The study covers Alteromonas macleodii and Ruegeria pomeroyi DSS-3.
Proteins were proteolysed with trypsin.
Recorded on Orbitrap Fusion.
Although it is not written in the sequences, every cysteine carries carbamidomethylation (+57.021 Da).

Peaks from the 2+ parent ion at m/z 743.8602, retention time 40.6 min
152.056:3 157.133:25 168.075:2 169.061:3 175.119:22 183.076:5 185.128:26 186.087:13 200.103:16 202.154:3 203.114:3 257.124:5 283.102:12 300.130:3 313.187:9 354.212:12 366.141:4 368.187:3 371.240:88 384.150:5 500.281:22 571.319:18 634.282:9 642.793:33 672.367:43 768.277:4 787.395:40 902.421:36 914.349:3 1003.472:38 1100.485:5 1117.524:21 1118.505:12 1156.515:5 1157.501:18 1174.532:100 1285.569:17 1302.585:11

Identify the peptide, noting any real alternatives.
  IAQGNTDDTAEPVR | 0.99

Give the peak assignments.
157.133 is a2; 175.119 is y1; 185.128 is b2; 186.087 is internal QG; 200.103 is internal AQ; 257.124 is internal AQG; 300.130 is internal QGN; 313.187 is b3; 354.212 is y3-17; 371.240 is y3; 500.281 is y4; 571.319 is y5; 642.793 is y12-18^2+; 672.367 is y6; 787.395 is y7; 902.421 is y8; 1003.472 is y9; 1100.485 is y10-17; 1156.515 is y11-18; 1157.501 is y11-17; 1174.532 is y11; 1285.569 is y12-17; 1302.585 is y12

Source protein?
Oligopeptide/dipeptide ABC transporter, periplasmic substrate-binding protein (SPO1647, Q5LSW7, Ruegeria pomeroyi), residues 85 to 98.

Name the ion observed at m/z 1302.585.
The annotation at m/z 1302.585 is y12, which stands for the last 12 residues (QGNTDDTAEPVR), charge 1+.

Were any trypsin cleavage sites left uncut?
Zero.

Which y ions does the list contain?
y1, y3, y4, y5, y6, y7, y8, y9, y11 and y12.